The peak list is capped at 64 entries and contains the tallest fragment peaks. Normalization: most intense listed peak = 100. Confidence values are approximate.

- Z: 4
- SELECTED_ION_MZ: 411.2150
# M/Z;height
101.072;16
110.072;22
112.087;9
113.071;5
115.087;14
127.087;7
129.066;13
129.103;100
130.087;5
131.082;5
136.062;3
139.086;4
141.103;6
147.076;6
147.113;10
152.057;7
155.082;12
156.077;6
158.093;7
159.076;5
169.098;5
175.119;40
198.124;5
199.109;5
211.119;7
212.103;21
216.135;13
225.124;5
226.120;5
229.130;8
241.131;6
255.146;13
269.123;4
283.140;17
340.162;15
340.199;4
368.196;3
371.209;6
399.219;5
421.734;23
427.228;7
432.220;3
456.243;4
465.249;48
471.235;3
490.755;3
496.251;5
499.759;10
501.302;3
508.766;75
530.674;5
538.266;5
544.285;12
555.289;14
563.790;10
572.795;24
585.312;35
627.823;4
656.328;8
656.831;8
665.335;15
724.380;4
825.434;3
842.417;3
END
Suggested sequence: SKPGGAGASSTRPNAQR [0.98]
Modified residues: none
Molecular formula: C65H112N26O24
Backbone bonds with an ion: 11 of 16
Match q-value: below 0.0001
Source protein: Pre-mRNA-splicing factor PRP46 (NCU02966, Q1K953)
Species: Neurospora crassa
Fragment matches: 508.766 -> y_9++ | 465.249 -> y_8++ | 175.119 -> y_1 | 585.312 -> y_5 | 572.795 -> y_11++ | 421.734 -> y_7++ | 212.103 -> PN internal | 283.140 -> PNA internal | 101.072 -> immonium Q | 340.162 -> PGGAG internal | 665.335 -> y_14++ | 555.289 -> b_7 | 129.066 -> GA internal | 216.135 -> b_2 | 155.082 -> PG internal | 544.285 -> y_10++ | 499.759 -> y_9-H2O++ | 563.790 -> y_11-H2O++ | 112.087 -> immonium R-NH3 | 656.831 -> y_14-H2O++ isotope | 656.328 -> y_14-H2O++ | 427.228 -> b_5 | 127.087 -> PG-CO internal | 158.093 -> y_1-NH3 | 371.209 -> y_6++ | 198.124 -> b_2-H2O | 159.076 -> AS internal | 199.109 -> b_2-NH3 | 131.082 -> AS-CO internal | 538.266 -> b_7-NH3 | 456.243 -> y_8-H2O++ | 627.823 -> y_13-H2O++ | 724.380 -> y_6-NH3 | 340.199 -> KPGG internal | 825.434 -> y_7-NH3 | 432.220 -> SSTR internal | 471.235 -> y_4-NH3

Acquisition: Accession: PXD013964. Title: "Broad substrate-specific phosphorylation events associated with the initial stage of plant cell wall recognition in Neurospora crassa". The sample comes from Neurospora crassa. Sample details: strain: FGSC 2489; genotype: wild type; medium: Vogel's salts, pre-grown on 2% sucrose; treatment: D-galacturonic acid + L-rhamnose; dose: 1 mM each; time: 2 minute. Proteolysis: trypsin. Data were collected on Q Exactive.